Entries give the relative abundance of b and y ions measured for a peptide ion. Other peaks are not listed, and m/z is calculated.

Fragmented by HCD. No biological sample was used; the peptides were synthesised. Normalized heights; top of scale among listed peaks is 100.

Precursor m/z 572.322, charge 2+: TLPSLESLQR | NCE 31
175.119  100.0 (y1)
215.139  44.1 (b2)
303.178  9.0 (y2)
312.192  1.4 (b3)
465.256  35.3 (y8 2+)
503.294  29.4 (y4)
632.336  15.8 (y5)
728.383  0.8 (b7)
745.420  21.2 (y6)
832.452  48.3 (y7)
841.467  1.3 (b8)
929.505  23.0 (y8)
969.525  1.4 (b9)

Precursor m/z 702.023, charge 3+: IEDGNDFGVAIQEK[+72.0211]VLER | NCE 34
175.119  98.9 (y1)
243.134  18.0 (b2)
304.162  31.6 (y2)
358.161  5.2 (b3)
358.719  4.2 (y5 2+)
417.246  39.2 (y3)
423.240  4.6 (y6 2+)
516.314  34.2 (y4)
644.252  15.6 (b6)
716.430  46.3 (y5)
845.473  80.7 (y6)
848.342  22.9 (b8)
947.411  5.9 (b9)
973.531  100.0 (y7)
1018.448  14.9 (b10)
1086.615  41.5 (y8)
1157.652  43.4 (y9)
1313.742  6.3 (y11)

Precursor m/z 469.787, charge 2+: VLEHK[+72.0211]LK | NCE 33
147.113  31.7 (y1)
213.160  27.8 (b2)
299.190  37.6 (y4 2+)
420.253  70.3 (y6 2+)
460.313  38.1 (y3)
597.372  58.8 (y4)
726.414  100.0 (y5)
839.499  49.4 (y6)

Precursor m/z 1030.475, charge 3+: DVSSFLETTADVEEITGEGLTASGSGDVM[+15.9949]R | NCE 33
175.119  88.0 (y1)
215.103  70.0 (b2)
421.223  46.7 (y3)
680.303  43.7 (y6)
737.325  58.5 (y7)
824.357  96.9 (y8)
895.394  100.0 (y9)
996.441  97.4 (y10)
1352.611  35.7 (y14)

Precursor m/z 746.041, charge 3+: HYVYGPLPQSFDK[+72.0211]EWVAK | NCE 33
147.113  28.2 (y1)
218.150  48.4 (y2)
301.130  40.9 (b2)
317.218  16.8 (y3)
359.171  8.6 (b6 2+)
400.198  24.4 (b3)
503.298  21.5 (y4)
563.261  15.2 (b4)
620.283  100.0 (b5)
632.340  13.3 (y5)
703.851  35.8 (y11 2+)
717.336  4.3 (b6)
830.420  91.3 (b7)
832.456  21.7 (y6)
947.483  25.4 (y7)
1055.531  5.8 (b9)
1094.552  20.0 (y8)
1181.584  55.8 (y9)
1309.642  9.4 (y10)
1406.695  19.3 (y11)

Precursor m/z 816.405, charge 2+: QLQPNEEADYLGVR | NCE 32
175.119  45.3 (y1)
242.150  49.8 (b2)
274.187  4.4 (y2)
331.209  24.4 (y3)
370.208  59.0 (b3)
397.214  2.9 (y7 2+)
444.293  20.8 (y4)
467.261  2.1 (b4)
581.304  6.5 (b5)
583.278  5.0 (y10 2+)
607.356  30.7 (y5)
631.804  30.5 (y11 2+)
722.383  13.4 (y6)
793.420  15.6 (y7)
839.389  1.4 (b7)
922.463  29.9 (y8)
1051.505  18.1 (y9)
1165.548  20.5 (y10)
1262.601  100.0 (y11)
1390.660  11.4 (y12)

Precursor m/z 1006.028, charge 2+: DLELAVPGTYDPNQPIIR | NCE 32
175.119  4.6 (y1)
229.118  9.1 (b2)
288.203  2.1 (y2)
358.161  23.1 (b3)
401.287  0.3 (y3)
471.245  23.5 (b4)
498.340  4.9 (y4)
542.282  48.7 (b5)
558.296  0.6 (y9 2+)
626.398  0.1 (y5)
641.350  9.4 (b6)
685.857  10.7 (y12 2+)
735.391  9.2 (y13 2+)
740.441  1.6 (y6)
827.452  0.3 (y15 2+)
837.494  41.9 (y7)
896.472  0.5 (b9)
952.521  4.6 (y8)
1115.584  3.7 (y9)
1273.654  4.3 (y11)
1370.706  100.0 (y12)
1469.775  4.5 (y13)
1540.812  1.7 (y14)

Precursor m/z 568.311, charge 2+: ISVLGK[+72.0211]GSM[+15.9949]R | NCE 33
175.119  100.0 (y1)
201.123  76.7 (b2)
300.192  10.5 (b3)
418.718  16.4 (y7 2+)
466.208  18.5 (y4)
666.324  12.6 (y5)
723.345  74.9 (y6)
836.429  51.6 (y7)
935.498  15.5 (y8)
1022.530  16.9 (y9)

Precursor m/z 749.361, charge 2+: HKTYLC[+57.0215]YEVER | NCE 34
175.119  44.4 (y1)
304.162  3.1 (y2)
348.172  16.8 (y5 2+)
403.230  11.5 (y3)
532.273  5.1 (y4)
695.336  8.7 (y5)
855.367  20.7 (y6)
968.451  24.5 (y7)
1131.514  28.0 (y8)
1232.562  100.0 (y9)

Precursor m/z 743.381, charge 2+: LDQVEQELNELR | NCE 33
175.119  21.0 (y1)
229.118  18.8 (b2)
288.203  17.4 (y2)
357.177  53.0 (b3)
417.246  7.2 (y3)
456.245  7.6 (b4)
531.289  19.8 (y4)
585.288  2.9 (b5)
644.373  23.5 (y5)
773.415  29.0 (y6)
901.474  49.0 (y7)
1030.516  100.0 (y8)
1129.585  43.2 (y9)
1257.643  6.3 (y10)
1372.670  7.2 (y11)

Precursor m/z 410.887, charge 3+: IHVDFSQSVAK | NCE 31
147.113  80.5 (y1)
202.629  0.9 (y4 2+)
218.150  70.9 (y2)
233.126  5.7 (b4 2+)
251.150  84.8 (b2)
310.174  19.1 (y6 2+)
317.218  21.4 (y3)
350.177  7.6 (b6 2+)
350.219  11.3 (b3)
404.250  82.2 (y4)
457.722  2.2 (b8 2+)
465.246  100.0 (b4)
532.309  62.7 (y5)
542.775  3.6 (b10 2+)
612.314  56.6 (b5)
619.341  21.4 (y6)
699.346  9.9 (b6)
827.405  2.0 (b7)

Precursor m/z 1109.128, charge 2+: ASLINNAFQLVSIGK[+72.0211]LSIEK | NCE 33
147.113  15.2 (y1)
159.076  6.9 (b2)
272.160  36.7 (b3)
276.155  25.6 (y2)
385.245  10.0 (b4)
389.239  15.6 (y3)
476.271  71.3 (y4)
499.287  6.7 (b5)
589.356  45.1 (y5)
613.330  8.4 (b6)
684.367  16.7 (b7)
789.472  19.6 (y6)
831.436  6.9 (b8)
846.493  98.4 (y7)
959.577  31.1 (y8)
1046.609  100.0 (y9)
1072.579  7.6 (b10)
1145.678  55.9 (y10)
1258.762  43.3 (y11)
1386.820  20.7 (y12)
1533.889  33.6 (y13)
1604.926  10.5 (y14)
1718.969  3.2 (y15)
1833.012  6.1 (y16)

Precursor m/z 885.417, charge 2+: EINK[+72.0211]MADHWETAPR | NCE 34
175.119  49.8 (y1)
243.134  14.2 (b2)
272.172  28.4 (y2)
343.209  26.5 (y3)
357.177  12.5 (b3)
444.257  42.1 (y4)
557.293  30.3 (b4)
573.299  25.0 (y5)
707.333  20.2 (y11 2+)
759.371  36.1 (b6)
759.378  36.1 (y6)
764.354  42.0 (y12 2+)
896.437  100.0 (y7)
1011.456  48.6 (b8)
1011.464  48.6 (y8)
1082.501  84.0 (y9)
1213.542  76.8 (y10)
1413.658  23.6 (y11)
1527.701  17.8 (y12)

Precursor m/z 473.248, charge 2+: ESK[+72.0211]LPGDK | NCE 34
147.113  6.2 (y1)
208.611  0.2 (y4 2+)
217.082  1.2 (b2)
262.140  8.4 (y2)
319.161  15.2 (y3)
365.211  0.8 (y6 2+)
400.195  4.3 (b7 2+)
408.727  1.2 (y7 2+)
416.214  100.0 (y4)
529.298  18.6 (y5)
729.414  3.9 (y6)
816.446  2.5 (y7)